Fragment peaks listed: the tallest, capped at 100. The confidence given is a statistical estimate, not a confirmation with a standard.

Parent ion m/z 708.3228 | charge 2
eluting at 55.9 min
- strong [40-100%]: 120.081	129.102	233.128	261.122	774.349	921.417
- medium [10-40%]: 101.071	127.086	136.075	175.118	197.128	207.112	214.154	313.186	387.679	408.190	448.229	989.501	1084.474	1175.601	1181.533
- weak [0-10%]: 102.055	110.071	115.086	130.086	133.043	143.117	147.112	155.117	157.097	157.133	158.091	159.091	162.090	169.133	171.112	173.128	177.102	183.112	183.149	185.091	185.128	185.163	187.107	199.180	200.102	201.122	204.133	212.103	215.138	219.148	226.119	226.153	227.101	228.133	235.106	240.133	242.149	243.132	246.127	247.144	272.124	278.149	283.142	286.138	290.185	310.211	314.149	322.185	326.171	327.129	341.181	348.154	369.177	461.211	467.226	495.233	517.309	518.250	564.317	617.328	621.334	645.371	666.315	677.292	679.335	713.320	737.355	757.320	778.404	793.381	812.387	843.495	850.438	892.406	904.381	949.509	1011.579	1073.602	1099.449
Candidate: FSPYFPNDSWR (99%)
Modified residues: none
Formula: C68H86N16O18
Monoisotopic mass: 1414.6306 Da
Intensity explained: 37%
Backbone bonds with an ion: 7 of 10
Source protein: Bicarbonate transporter-like transmembrane domain-containing protein (PTTT1_LOCUS30024, A0A8J9TQ35)
Protein positions: 165-175
Neutral mass: 1414.631 Da
Peak assignments: 120.08 (Imm-F), 136.08 (Imm-Y), 158.09 (y1-NH3), 159.09 (Imm-W), 175.12 (y1), 207.11 (a2), 235.11 (b2), 314.15 (b3-H2O), 327.13 (int. PND), 348.15 (int. SPY), 387.68 (y6++), 408.19 (int. PYF), 448.23 (y3), 461.21 (y7++), 677.29 (y5), 757.32 (y6-NH3), 774.35 (y6), 904.38 (y7-NH3), 921.42 (y7), 1084.47 (y8), 1181.53 (y9)

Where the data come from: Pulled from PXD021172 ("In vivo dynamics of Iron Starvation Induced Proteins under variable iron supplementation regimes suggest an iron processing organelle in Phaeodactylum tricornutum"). The analysed material came from Phaeodactylum tricornutum. Recorded for this sample: material: cells. Digestion: trypsin. Instrument | Q Exactive Plus.